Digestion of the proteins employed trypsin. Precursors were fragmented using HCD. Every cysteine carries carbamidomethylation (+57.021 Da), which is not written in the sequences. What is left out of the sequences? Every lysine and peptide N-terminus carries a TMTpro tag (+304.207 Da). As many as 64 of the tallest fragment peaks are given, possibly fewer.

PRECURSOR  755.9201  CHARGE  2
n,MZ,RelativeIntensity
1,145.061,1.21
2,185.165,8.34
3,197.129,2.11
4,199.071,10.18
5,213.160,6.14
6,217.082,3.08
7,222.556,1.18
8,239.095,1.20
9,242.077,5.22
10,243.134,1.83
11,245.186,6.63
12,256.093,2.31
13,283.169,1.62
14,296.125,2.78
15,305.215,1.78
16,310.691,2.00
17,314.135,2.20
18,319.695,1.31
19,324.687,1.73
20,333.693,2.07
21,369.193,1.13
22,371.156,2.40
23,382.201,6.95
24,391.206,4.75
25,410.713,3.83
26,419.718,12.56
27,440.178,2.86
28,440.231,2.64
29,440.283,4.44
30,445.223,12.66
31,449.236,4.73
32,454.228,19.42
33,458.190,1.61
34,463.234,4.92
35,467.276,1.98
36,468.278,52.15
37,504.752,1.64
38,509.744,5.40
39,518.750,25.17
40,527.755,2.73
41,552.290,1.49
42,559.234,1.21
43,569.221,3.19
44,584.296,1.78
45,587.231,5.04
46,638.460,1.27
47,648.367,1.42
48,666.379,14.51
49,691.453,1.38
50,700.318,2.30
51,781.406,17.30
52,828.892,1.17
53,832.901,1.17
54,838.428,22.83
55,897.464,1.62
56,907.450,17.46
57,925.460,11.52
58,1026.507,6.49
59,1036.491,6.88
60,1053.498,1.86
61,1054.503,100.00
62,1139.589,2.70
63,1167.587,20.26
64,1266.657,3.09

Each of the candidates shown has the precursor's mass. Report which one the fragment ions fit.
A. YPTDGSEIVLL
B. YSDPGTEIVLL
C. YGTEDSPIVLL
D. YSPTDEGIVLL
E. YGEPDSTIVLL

Option A: YPTDGSEIVLL. How many b and y ions match? 9 for A, 6 for B, 5 for C, 5 for D and 5 for E.

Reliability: high, 99%
Fragment matches:
145.061  internal GS
185.165  internal IV-CO
199.071  internal TD-H2O
213.160  internal IV
217.082  internal TD
243.134  internal EI
245.186  y2
296.125  internal PTD-H2O
305.215  tag ion
314.135  internal PTD
371.156  internal PTDG
440.283  a1
458.190  internal PTDGS
468.278  b1
587.231  internal PTDGSE
648.367  b3-H2O
666.379  b3
781.406  b4
838.428  b5
897.464  a6
907.450  b6-H2O
925.460  b6
1026.507  a7
1036.491  b7-H2O
1054.503  b7
1139.589  a8
1167.587  b8
1266.657  b9